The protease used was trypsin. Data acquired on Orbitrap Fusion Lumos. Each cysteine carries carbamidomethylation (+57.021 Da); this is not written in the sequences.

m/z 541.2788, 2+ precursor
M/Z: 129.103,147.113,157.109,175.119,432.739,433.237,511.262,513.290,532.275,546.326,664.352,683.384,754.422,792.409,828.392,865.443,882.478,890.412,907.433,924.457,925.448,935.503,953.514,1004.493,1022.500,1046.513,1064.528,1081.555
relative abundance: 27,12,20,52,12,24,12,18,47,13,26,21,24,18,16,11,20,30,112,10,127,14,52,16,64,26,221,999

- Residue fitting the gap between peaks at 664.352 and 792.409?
  The difference is 128.057, which corresponds to glutamine (Q), residue mass 128.059.

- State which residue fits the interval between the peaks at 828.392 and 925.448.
  Peak-to-peak difference 97.056; matches proline (P), residue mass 97.053.

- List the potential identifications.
  RPSVSHQDR 99%

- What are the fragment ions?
  1081.555 → prec
925.448 → y8
907.433 → b8
175.119 → y1
532.275 → prec-H2O^2
890.412 → b8-NH3
664.352 → b6
157.109 → y1-H2O
792.409 → b7
828.392 → y7

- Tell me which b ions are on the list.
  b6, b7 and b8.